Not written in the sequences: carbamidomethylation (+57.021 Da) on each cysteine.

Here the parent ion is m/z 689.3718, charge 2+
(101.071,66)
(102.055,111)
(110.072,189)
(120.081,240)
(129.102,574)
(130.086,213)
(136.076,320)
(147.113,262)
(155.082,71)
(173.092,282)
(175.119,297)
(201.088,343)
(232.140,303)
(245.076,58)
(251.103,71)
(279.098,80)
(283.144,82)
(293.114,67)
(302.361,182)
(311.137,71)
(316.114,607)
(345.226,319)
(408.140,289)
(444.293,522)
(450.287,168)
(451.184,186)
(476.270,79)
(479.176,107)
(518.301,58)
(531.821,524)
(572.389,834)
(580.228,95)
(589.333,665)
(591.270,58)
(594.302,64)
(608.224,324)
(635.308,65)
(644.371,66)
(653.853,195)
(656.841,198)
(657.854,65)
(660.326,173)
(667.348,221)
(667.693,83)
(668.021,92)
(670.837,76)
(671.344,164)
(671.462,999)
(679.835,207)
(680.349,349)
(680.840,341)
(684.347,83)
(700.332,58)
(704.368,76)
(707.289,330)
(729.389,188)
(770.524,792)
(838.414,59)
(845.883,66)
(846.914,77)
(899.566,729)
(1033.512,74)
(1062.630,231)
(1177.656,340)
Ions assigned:
671.462: y6
572.389: y5
770.524: y7
899.566: y8
589.333: y10²⁺
316.114: b3
531.821: y9²⁺
444.293: y4
201.088: b2
1177.656: y10
707.289: b6
608.224: b5
136.076: imm(Y)
345.226: y3
232.140: y2
175.119: y1
408.140: int. EDY
173.092: a2
1062.630: y9
653.853: y11²⁺
451.184: a4
450.287: y8²⁺
102.055: imm(E)
479.176: b4
580.228: a5
279.098: int. DY
1033.512: b9
251.103: int. DY-CO
293.114: int. YE
245.076: int. ED
Proposed peptides:
#1 AEDYEVVKVIGR	0.99
Explained intensity: 68% | Backbone bonds with an ion: 11 of 11 | From protein: Rho-associated protein kinase 1 (ROCK1, Q13464) | Species: Homo sapiens | Residues whose order the peaks leave open: none

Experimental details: The sample was obtained from Homo sapiens. Proteins were subjected to digestion with trypsin. Ions fragmented via HCD.